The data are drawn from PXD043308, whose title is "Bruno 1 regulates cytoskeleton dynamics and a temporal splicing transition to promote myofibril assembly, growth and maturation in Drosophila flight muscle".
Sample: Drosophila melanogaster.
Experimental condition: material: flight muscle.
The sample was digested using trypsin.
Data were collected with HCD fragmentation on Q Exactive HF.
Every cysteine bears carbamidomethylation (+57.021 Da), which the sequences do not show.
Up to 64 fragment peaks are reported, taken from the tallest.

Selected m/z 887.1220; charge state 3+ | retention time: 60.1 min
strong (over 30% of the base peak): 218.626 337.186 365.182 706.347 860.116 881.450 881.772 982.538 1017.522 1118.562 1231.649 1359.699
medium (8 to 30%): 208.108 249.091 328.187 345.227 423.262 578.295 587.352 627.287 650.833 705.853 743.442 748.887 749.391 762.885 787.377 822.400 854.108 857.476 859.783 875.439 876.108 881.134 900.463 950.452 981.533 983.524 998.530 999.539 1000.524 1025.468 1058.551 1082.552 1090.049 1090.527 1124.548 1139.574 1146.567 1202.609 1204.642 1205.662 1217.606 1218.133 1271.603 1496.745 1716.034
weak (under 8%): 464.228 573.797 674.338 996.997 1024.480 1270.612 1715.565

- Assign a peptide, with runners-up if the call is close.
  1. QPGVVDAHLVM(+15.99)HQLTCNGVLEGIR, probability 99%

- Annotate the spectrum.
  208.108 b2-18 | 345.227 y3 | 365.182 b4-17 | 578.295 b6-18 | 587.352 y5 | 650.833 b12^2 | 705.853 b13-18^2 | 706.347 b13-17^2 | 743.442 y7 | 748.887 y13^2 | 762.885 b14-17^2 | 787.377 b8-17 | 822.400 y14^2 | 857.476 y8 | 881.450 p-17^3 | 900.463 b9-17 | 950.452 b17-17^2 | 996.997 y17^2 | 998.530 b10-18 | 999.539 b10-17 | 1017.522 y9 | 1090.049 y19^2 | 1118.562 y10 | 1139.574 y20^2 | 1146.567 b11-17 | 1217.606 y22^2 | 1231.649 y11 | 1359.699 y12 | 1496.745 y13